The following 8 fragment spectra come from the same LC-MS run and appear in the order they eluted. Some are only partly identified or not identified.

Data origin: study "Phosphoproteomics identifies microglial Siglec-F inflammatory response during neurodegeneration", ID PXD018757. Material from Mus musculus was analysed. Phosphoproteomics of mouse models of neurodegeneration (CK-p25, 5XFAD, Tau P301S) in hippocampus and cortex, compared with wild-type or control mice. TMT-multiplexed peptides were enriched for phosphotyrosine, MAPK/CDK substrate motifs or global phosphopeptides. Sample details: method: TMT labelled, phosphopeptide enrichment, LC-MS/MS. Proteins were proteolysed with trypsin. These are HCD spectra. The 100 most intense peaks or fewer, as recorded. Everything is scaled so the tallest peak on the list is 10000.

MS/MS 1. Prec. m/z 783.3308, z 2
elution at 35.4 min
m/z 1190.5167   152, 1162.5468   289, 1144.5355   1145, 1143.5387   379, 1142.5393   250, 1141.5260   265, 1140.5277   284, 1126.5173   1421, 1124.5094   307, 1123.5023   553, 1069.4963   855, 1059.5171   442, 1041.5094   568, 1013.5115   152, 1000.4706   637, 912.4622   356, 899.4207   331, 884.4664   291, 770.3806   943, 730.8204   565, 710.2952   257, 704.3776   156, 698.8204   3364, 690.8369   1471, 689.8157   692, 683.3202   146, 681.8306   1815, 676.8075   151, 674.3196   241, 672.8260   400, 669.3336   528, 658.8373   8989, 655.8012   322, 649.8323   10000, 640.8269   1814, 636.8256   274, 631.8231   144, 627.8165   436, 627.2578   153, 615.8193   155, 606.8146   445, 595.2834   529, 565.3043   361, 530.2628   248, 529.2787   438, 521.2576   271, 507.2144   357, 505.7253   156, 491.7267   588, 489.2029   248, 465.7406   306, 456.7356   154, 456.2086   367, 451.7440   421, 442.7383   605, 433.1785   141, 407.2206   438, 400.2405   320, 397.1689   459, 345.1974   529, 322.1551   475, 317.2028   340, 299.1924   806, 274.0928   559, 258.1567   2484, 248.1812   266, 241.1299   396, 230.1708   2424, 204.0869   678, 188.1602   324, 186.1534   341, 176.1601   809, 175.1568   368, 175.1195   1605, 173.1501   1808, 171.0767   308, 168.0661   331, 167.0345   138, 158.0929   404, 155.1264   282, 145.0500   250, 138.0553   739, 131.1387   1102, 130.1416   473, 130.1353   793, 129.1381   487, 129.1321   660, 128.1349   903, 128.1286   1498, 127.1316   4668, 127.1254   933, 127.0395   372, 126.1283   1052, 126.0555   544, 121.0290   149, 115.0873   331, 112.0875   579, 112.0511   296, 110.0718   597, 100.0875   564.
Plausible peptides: unidentified
Precursor neutral mass: 1564.647 Da

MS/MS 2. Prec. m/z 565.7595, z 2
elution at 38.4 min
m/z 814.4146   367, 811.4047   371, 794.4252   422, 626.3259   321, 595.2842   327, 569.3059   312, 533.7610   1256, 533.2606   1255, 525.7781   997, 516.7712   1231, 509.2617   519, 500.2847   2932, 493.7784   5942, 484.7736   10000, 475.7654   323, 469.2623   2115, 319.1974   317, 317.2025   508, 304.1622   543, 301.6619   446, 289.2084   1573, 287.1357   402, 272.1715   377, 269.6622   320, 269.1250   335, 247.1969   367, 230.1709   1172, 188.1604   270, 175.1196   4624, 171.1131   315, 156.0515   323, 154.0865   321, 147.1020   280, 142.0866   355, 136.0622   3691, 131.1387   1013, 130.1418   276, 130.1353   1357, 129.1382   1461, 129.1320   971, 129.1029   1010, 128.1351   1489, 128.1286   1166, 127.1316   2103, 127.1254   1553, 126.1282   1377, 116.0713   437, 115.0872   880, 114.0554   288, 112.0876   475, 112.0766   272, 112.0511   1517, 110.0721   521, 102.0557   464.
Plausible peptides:
1. (+229.16)-SM(+15.99)S(+79.97)PVER 85%
Explained intensity: 46% | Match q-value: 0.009 | Protein's organism: Mus musculus | Precursor neutral mass: 1129.504 Da
Fragment assignments: 175.12 -> y(1); 304.16 -> y(2); 500.28 -> y(4); 317.20 -> b(1); 287.14 -> y(2)-NH3; 569.31 -> y(5)-H3PO4; 533.26 -> b(3)-H3PO4; 289.21 -> a(1); 516.77 -> p-H3PO4^2; 533.76 -> p-CH4SO^2; 102.06 -> imm. E; 112.09 -> imm. R-NH3; 230.17 -> whole tag; 126.13 -> reporter; 127.13 -> reporter; 127.13 -> reporter; 128.13 -> reporter; 128.14 -> reporter; 129.13 -> reporter; 129.14 -> reporter; 130.14 -> reporter; 130.14 -> reporter; 131.14 -> reporter

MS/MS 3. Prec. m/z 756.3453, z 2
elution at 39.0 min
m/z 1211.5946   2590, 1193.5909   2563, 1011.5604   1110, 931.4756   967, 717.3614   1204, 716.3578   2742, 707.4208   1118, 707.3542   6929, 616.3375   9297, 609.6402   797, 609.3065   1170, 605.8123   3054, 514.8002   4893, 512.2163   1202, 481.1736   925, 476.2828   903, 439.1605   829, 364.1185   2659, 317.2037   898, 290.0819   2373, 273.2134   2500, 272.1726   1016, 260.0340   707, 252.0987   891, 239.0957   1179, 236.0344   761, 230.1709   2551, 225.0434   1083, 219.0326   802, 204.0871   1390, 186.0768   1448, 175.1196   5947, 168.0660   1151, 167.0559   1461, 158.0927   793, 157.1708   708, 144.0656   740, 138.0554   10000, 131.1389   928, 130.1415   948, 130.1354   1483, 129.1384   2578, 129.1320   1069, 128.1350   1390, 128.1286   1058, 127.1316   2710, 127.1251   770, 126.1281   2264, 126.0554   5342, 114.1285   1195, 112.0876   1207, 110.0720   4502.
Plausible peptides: unknown
Precursor neutral mass: 1510.676 Da

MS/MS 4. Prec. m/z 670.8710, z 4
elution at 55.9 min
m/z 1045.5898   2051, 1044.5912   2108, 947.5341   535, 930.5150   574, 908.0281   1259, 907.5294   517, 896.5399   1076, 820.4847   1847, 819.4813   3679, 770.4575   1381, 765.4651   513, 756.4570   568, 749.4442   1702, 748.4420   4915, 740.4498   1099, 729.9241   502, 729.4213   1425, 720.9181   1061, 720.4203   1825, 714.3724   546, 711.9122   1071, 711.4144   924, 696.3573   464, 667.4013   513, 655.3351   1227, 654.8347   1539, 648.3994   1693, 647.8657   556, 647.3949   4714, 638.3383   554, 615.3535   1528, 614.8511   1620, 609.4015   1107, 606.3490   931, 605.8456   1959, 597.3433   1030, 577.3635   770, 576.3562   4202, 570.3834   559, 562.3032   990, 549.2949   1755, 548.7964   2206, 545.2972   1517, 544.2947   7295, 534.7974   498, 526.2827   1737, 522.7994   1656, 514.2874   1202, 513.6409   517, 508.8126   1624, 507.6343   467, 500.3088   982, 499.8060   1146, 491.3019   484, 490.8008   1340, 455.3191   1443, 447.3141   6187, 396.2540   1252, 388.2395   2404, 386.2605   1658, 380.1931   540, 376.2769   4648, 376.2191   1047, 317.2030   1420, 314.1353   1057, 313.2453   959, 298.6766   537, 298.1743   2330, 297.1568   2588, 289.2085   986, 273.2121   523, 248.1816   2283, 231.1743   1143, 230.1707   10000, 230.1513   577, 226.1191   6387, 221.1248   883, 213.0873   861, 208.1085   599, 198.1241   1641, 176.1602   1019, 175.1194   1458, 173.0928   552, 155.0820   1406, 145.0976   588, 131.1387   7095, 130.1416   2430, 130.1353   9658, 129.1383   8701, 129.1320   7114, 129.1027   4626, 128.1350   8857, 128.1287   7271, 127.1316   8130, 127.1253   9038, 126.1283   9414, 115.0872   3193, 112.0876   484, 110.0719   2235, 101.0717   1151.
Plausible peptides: unknown
Precursor neutral mass: 2679.455 Da

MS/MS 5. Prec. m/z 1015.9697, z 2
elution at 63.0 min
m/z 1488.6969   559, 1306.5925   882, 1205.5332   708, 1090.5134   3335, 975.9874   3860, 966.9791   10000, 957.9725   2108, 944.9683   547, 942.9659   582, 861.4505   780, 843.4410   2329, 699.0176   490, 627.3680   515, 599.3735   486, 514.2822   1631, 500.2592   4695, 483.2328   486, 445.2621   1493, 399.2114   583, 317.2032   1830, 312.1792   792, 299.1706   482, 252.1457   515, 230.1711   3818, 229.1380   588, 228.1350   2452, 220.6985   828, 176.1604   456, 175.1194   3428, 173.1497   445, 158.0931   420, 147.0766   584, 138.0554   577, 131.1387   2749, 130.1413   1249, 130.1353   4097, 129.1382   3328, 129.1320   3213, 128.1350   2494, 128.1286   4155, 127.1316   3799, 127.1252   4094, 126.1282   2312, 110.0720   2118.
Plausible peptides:
1. (+229.16)-SMVDFMNTDNFTSHR 85%
Explained intensity: 57% | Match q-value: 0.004 | Protein's organism: Mus musculus | Precursor neutral mass: 2029.925 Da
Fragment assignments: 175.12 -> y(1); 312.18 -> y(2); 399.21 -> y(3); 500.26 -> y(4); 317.20 -> b(1); 158.09 -> y(1)-NH3; 483.23 -> y(4)-NH3; 110.07 -> imm. H; 230.17 -> whole tag; 126.13 -> reporter; 127.13 -> reporter; 127.13 -> reporter; 128.13 -> reporter; 128.14 -> reporter; 129.13 -> reporter; 129.14 -> reporter; 130.14 -> reporter; 130.14 -> reporter; 131.14 -> reporter

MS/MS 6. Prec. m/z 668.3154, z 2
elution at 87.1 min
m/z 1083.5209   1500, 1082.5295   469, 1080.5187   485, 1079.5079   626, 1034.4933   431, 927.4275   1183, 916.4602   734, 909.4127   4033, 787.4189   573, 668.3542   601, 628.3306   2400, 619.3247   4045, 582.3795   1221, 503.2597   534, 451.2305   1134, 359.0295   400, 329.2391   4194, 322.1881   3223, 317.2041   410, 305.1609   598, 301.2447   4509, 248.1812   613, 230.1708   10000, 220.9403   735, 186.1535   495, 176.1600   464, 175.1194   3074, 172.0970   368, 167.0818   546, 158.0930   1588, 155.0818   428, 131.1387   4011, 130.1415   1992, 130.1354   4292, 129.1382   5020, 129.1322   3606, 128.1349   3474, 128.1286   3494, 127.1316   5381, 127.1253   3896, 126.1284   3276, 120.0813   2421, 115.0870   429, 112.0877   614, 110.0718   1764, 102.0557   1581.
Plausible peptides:
1. (+229.16)-VPS(+79.97)YEEFR 80%
Precursor neutral mass: 1334.616 Da
Fragment assignments: 175.12 -> y(1); 322.19 -> y(2); 451.23 -> y(3); 329.24 -> b(1); 158.09 -> y(1)-NH3; 305.16 -> y(2)-NH3; 909.41 -> y(7)-H3PO4; 787.42 -> b(5)-H3PO4; 916.46 -> b(6)-H3PO4; 301.24 -> a(1); 619.32 -> p-H3PO4^2; 102.06 -> imm. E; 112.09 -> imm. R-NH3; 120.08 -> imm. F; 230.17 -> whole tag; 126.13 -> reporter; 127.13 -> reporter; 127.13 -> reporter; 128.13 -> reporter; 128.13 -> reporter; 129.13 -> reporter; 129.14 -> reporter; 130.14 -> reporter; 130.14 -> reporter; 131.14 -> reporter

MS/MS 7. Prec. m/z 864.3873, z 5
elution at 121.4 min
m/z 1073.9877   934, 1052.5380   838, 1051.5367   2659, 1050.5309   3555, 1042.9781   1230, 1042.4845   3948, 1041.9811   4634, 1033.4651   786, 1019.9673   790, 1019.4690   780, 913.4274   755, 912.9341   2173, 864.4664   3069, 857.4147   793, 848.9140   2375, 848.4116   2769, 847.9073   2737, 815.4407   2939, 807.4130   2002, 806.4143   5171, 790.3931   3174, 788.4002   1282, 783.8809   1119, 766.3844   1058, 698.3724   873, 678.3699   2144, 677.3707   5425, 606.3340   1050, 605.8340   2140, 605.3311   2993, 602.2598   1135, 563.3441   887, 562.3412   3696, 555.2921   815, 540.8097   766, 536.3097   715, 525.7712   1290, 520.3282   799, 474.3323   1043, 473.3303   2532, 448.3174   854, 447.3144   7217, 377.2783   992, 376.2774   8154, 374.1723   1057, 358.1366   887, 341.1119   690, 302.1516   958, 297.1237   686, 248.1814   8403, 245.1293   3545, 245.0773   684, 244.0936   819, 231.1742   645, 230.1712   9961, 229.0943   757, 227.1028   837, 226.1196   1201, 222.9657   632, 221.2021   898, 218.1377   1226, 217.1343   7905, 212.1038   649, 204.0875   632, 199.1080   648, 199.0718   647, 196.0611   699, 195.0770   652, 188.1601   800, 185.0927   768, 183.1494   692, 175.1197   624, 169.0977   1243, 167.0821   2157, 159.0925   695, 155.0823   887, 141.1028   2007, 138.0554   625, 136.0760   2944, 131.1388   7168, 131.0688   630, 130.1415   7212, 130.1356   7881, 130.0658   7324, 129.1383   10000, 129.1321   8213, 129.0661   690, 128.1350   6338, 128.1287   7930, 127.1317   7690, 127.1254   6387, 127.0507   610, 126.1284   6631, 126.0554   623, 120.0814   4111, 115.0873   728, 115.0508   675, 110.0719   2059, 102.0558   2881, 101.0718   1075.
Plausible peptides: unidentified
Precursor neutral mass: 4316.900 Da

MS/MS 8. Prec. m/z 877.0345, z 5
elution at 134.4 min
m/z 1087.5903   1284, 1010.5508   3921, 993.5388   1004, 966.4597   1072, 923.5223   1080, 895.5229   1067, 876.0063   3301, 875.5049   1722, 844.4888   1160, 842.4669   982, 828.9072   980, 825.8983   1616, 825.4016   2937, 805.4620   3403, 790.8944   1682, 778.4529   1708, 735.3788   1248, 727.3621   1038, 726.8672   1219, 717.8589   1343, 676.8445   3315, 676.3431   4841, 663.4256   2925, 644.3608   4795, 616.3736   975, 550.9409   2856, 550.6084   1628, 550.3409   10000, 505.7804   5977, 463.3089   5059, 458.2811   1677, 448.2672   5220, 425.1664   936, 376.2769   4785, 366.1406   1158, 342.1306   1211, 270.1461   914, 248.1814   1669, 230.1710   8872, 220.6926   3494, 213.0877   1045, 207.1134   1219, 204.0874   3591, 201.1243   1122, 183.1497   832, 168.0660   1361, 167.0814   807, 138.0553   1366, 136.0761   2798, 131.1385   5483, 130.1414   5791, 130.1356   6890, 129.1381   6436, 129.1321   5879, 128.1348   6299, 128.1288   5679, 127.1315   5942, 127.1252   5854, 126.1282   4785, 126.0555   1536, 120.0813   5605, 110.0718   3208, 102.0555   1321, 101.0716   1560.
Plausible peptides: none found
Precursor neutral mass: 4380.136 Da